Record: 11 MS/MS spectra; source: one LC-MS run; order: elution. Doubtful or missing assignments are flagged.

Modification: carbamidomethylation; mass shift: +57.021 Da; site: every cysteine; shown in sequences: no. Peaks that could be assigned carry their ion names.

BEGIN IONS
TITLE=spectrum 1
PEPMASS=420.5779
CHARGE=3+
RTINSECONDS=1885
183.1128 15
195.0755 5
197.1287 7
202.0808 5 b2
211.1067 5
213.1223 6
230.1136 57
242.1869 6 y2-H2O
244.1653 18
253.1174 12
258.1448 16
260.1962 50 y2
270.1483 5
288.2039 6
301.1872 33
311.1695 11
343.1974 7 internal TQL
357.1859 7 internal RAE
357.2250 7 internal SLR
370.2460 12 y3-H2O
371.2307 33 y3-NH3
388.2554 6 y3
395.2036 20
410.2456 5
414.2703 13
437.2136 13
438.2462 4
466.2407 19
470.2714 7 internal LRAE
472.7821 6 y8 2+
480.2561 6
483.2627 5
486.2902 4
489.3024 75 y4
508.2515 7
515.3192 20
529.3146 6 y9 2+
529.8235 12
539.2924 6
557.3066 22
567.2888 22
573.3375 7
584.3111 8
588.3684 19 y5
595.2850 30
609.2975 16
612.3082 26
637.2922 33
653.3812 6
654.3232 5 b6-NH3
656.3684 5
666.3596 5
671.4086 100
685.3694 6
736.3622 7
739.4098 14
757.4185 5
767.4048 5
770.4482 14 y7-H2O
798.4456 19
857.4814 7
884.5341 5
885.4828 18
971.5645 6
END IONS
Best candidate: NSLRAEVTQLK picked at isotope +1 (prob. 99%)
Molecular formula: C53H95N17O18
Matched intensity: 28%
Protein's organism: Leishmania mexicana

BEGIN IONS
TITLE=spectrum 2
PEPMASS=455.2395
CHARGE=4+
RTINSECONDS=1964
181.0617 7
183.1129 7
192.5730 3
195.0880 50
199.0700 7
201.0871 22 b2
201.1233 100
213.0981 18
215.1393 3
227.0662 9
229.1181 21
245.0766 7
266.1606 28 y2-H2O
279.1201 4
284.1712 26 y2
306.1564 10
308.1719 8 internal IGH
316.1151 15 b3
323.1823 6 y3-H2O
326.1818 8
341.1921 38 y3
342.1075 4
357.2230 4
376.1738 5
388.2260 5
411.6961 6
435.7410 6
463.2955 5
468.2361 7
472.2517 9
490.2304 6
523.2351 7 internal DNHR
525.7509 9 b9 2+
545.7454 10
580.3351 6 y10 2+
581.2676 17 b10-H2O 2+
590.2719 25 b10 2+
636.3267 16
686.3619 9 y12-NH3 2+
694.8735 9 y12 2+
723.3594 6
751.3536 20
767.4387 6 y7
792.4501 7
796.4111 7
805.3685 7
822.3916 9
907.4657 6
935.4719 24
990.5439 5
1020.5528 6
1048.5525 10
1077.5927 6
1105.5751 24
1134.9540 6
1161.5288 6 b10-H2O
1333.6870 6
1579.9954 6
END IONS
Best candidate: AEDLDNHRVEAIIGHK picked at isotope +1 (prob. 99%)
Molecular formula: C77H125N25O26
Matched intensity: 32%
Protein's organism: Leishmania mexicana

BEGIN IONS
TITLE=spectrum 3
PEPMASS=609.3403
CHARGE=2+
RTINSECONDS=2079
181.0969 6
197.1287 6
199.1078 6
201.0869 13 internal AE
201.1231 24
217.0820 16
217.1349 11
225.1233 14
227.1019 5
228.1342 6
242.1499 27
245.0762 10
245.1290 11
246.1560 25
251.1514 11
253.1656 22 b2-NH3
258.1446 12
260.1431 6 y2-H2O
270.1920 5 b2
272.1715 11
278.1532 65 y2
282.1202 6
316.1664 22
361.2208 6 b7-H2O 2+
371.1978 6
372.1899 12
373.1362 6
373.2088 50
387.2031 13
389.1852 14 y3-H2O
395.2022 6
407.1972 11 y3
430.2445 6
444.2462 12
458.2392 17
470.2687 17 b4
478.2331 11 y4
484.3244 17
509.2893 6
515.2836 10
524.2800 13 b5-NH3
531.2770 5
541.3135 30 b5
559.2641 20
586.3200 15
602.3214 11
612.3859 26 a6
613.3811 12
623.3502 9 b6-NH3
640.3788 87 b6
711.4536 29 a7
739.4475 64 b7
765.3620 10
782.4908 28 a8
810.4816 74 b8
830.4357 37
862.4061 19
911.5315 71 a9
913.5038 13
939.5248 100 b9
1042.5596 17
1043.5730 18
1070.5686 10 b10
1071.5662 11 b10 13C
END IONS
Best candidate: LRAEAVVAEMK picked at isotope +1 (prob. 99%)
Molecular formula: C52H93N15O16S
Matched intensity: 56%
Protein's organism: Leishmania mexicana

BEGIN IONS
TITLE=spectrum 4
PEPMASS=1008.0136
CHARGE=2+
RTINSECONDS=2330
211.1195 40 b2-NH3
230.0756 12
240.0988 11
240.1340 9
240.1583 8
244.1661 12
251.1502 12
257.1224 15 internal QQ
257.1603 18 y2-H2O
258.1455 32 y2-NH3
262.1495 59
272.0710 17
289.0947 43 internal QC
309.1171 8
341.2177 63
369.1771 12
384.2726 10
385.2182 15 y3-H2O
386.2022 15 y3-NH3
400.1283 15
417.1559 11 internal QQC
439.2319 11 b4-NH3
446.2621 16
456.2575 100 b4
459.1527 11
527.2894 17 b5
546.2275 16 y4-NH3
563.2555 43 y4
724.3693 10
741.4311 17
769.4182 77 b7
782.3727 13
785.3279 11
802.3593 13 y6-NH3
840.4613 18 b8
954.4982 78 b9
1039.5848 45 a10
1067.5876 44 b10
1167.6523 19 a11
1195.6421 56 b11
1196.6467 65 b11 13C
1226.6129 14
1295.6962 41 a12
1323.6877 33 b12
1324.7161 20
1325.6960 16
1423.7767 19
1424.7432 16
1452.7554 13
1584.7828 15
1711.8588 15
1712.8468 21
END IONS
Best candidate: ARLDALEANLQQQCQQK picked at isotope +1 (prob. 98%)
Molecular formula: C82H140N28O29S
Matched intensity: 64%
Protein's organism: Leishmania mexicana

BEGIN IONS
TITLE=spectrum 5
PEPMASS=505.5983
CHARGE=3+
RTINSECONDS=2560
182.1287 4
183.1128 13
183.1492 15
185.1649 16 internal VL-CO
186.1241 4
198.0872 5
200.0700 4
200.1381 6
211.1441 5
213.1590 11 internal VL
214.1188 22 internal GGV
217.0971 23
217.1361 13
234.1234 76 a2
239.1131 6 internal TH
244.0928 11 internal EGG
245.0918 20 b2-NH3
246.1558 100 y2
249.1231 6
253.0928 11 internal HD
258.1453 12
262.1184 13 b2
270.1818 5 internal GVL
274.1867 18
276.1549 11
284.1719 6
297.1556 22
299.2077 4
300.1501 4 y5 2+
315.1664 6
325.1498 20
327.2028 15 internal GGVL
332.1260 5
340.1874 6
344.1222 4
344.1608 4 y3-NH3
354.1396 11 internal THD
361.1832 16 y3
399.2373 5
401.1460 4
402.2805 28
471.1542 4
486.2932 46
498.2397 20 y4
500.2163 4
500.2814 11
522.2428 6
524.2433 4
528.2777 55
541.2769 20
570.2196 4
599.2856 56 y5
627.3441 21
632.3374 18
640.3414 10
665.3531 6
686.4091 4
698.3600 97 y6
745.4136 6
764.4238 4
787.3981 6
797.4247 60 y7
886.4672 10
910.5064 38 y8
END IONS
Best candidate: NFEGGVLVVTHDAR picked at isotope +1 (prob. 99%)
Molecular formula: C66H104N20O21
Matched intensity: 56%
Protein's organism: Leishmania mexicana

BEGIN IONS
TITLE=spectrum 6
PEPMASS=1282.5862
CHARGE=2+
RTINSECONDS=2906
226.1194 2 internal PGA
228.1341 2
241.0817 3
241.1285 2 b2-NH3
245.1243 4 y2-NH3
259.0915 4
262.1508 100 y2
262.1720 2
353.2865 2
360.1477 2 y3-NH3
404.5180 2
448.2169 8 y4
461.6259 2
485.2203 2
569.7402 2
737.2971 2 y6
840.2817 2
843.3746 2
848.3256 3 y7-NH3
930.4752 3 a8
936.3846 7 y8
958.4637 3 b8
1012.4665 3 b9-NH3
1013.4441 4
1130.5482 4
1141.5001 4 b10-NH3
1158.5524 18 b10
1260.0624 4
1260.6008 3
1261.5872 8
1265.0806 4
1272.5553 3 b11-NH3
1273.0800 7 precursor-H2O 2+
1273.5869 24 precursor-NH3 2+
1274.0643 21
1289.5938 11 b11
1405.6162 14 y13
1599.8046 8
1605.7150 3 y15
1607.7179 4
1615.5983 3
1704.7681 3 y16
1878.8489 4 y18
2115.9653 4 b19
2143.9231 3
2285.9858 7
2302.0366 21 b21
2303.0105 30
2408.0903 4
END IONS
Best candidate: RTYTYSSVAEMPGAIAQCEADSR picked at isotope +1 (prob. 90%)
Molecular formula: C106H167N31O39S2
Matched intensity: 66%

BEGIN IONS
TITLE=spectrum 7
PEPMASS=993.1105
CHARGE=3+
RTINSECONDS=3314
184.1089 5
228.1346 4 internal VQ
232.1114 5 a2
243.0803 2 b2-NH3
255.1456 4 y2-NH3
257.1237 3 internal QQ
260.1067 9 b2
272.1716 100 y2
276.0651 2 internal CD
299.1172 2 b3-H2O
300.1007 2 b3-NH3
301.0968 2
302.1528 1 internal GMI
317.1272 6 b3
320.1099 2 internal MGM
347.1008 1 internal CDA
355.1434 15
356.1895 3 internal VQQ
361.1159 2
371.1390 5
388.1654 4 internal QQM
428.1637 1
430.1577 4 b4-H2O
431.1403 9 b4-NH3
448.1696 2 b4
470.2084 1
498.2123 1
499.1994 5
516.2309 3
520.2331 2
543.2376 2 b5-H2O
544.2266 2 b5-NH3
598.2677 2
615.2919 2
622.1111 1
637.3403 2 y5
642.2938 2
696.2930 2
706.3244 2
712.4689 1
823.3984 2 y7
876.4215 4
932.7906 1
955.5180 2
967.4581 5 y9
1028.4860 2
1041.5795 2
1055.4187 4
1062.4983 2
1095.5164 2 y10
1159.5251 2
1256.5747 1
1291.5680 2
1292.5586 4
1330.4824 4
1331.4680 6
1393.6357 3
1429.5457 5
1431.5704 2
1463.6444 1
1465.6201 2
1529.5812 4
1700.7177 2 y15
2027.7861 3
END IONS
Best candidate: QMGMIVQQMQVVCDACQGSGEHIDPR picked at isotope +3 (prob. 85%)
Molecular formula: C119H196N38O41S5
Matched intensity: 62%
Protein's organism: Leishmania mexicana

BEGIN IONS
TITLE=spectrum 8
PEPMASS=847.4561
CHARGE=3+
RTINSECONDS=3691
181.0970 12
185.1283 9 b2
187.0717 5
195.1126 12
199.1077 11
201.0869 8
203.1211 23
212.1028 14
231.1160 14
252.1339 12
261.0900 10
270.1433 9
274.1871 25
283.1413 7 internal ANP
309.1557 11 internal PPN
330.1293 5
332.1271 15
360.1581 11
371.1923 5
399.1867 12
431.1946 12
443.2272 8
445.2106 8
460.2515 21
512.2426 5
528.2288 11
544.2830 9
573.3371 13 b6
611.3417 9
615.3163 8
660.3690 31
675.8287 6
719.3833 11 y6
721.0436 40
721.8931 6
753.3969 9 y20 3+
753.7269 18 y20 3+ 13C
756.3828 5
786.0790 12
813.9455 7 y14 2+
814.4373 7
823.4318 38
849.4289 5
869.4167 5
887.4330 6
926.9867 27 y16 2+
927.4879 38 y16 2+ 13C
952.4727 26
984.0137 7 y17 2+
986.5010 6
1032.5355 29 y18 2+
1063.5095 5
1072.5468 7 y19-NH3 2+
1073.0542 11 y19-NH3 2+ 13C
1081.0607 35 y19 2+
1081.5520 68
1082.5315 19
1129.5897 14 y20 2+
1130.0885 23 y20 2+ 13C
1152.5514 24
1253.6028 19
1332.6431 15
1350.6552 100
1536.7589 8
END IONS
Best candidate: IAPPPPNPEANPLNRIEWSASLR picked at isotope +1 (prob. 90%)
Molecular formula: C114H179N33O33
Matched intensity: 27%
Protein's organism: Leishmania mexicana

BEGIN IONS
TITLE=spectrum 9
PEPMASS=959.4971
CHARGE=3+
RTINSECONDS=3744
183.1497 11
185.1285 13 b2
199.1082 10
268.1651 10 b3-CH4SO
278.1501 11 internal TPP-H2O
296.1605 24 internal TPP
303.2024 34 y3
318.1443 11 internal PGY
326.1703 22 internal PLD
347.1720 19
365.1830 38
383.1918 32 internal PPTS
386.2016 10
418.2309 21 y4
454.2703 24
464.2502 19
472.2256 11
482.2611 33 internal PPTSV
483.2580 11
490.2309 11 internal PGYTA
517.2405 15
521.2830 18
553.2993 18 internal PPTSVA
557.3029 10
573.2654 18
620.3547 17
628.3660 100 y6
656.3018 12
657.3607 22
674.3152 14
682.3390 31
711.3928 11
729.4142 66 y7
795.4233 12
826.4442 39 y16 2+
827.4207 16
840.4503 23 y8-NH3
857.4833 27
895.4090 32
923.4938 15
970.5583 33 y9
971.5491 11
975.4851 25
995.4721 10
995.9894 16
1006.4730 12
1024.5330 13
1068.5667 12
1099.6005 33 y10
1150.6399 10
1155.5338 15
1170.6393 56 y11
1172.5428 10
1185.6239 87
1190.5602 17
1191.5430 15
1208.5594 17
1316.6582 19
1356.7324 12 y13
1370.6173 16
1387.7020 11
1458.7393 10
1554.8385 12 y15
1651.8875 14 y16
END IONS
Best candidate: LAM[+15.9949]NSPGYTATTPPTSVAELQTPLDGVK picked at isotope +1 (prob. 65%); alternatively LAMNSP[+15.9949]GYTATTPPTSVAELQTPLDGVK picked at isotope +1 (prob. 15%); alternatively LAM[+15.9949]N[+0.9840]SPGYTATTPPTSVAELQTPLDGVK (prob. 10%)
Protein's organism: Leishmania mexicana

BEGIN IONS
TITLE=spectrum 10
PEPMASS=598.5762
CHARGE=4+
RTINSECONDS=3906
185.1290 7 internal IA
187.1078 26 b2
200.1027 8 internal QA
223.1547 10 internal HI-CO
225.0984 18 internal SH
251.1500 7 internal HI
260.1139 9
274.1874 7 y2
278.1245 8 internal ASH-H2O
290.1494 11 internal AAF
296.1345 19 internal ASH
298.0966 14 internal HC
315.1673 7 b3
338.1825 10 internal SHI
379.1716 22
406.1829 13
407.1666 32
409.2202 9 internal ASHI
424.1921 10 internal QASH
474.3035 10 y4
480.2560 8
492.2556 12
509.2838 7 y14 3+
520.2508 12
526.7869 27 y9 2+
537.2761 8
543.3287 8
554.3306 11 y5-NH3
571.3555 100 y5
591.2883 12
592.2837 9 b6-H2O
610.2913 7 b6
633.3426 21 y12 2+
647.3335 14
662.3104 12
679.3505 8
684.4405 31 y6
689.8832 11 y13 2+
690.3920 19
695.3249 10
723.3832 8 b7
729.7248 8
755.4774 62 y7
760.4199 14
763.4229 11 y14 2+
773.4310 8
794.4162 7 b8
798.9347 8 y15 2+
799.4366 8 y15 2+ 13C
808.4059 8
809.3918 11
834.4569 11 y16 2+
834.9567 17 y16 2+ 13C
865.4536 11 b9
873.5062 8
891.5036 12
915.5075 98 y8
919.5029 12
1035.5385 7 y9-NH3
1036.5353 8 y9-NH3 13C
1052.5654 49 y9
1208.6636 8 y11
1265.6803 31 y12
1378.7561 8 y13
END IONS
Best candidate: SVQASHIAAFLGGVHCALPSLVR picked at isotope +1 (prob. 99%)
Molecular formula: C106H172N32O29S
Matched intensity: 73%
Protein's organism: Leishmania mexicana

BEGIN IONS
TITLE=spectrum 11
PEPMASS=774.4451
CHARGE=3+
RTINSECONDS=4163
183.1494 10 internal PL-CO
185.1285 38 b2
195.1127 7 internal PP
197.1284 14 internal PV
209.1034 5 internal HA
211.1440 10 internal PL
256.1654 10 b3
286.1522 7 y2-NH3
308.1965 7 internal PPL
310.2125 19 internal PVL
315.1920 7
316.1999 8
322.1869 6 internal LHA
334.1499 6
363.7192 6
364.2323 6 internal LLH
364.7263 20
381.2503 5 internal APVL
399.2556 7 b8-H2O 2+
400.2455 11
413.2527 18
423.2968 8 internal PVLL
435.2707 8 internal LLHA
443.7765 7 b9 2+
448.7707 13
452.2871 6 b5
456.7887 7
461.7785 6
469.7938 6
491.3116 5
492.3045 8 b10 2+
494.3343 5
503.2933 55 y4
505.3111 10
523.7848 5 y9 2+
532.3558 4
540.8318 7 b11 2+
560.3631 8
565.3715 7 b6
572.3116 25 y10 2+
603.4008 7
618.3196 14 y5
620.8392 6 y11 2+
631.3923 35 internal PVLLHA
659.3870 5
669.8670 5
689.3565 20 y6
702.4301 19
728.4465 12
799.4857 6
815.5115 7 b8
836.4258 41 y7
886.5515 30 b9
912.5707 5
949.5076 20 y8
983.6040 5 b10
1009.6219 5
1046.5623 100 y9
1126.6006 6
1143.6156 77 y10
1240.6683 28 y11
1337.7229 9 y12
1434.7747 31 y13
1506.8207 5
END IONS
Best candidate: LAAPVLLHAPPPPPLFADTVQR picked at isotope +1 (prob. 99%)
Molecular formula: C110H174N28O27
Matched intensity: 77%
Protein's organism: Leishmania mexicana

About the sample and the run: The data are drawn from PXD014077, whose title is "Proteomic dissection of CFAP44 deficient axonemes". The biological material was derived from Leishmania mexicana MHOM/GT/2001/U1103. Recorded for this sample: strain: MHOM/GT/2001/U1103 Cas9 T7; material: flagellar skeletons (axonemes) of promastigotes; genotype: parental (Cas9 T7); extract: detergent- and salt-insoluble flagellar skeleton fraction. Peptides were produced with trypsin as the protease. Tandem mass spectra were obtained on Q Exactive by means of HCD fragmentation.